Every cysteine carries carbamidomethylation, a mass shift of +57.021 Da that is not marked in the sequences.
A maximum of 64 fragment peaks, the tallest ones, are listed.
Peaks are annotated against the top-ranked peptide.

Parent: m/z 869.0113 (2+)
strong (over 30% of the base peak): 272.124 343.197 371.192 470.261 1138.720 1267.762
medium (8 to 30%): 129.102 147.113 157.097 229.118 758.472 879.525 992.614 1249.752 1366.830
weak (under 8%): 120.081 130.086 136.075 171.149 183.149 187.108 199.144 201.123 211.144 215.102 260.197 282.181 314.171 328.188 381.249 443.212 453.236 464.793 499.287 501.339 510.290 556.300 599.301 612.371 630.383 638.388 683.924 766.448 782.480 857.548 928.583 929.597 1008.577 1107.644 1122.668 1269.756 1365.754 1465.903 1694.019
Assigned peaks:
* 129.102 = a1
* 130.086 = y1-NH3
* 147.113 = y1
* 157.097 = b1
* 171.149 = internal VV-CO
* 183.149 = internal PL-CO
* 187.108 = internal DV-CO
* 199.144 = internal VV
* 201.123 = internal VE-CO
* 211.144 = internal PL
* 215.102 = internal DV
* 229.118 = internal VE
* 260.197 = y2
* 272.124 = b2
* 282.181 = internal PLA
* 314.171 = internal DVV
* 328.188 = internal VVE
* 343.197 = a3
* 371.192 = b3
* 381.249 = internal PLAV
* 443.212 = internal DVVE
* 464.793 = y8(2+)
* 470.261 = b4
* 499.287 = internal KEQI
* 501.339 = y4
* 599.301 = b5
* 612.371 = y5-H2O
* 630.383 = y5
* 638.388 = internal PLAVKE
* 683.924 = y12(2+)
* 758.472 = y6
* 857.548 = y7
* 928.583 = y8
* 1107.644 = b10
* 1138.720 = y10
* 1249.752 = y11-H2O
* 1267.762 = y11
* 1366.830 = y12
* 1465.903 = y13
Possible peptides: {"(carb)-LDVVEPLAVKEQIIK": 0.90}
Molecular formula: C79H137N19O24 | Precursor error: -0.2 ppm | Bond coverage: 12 of 14 | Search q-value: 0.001 | From protein: Archaeal thermosome (thsA, A0A060HVX6) | Location: 496-510 | Species: Nitrososphaera viennensis | Observed mass: 1736.008 Da

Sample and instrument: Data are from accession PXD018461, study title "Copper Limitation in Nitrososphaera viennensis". This one is from Nitrososphaera viennensis EN76. Sample details: strain: EN76; material: cells; treatment: copper limitation (TETA chelator); time: 13 days; extract: TRIzol protein extract. The proteins were cleaved with trypsin. MS instrument: Q Exactive Plus. These are deconvoluted peaks, so an ion of higher charge, the precursor included, can appear at its 1+ m/z.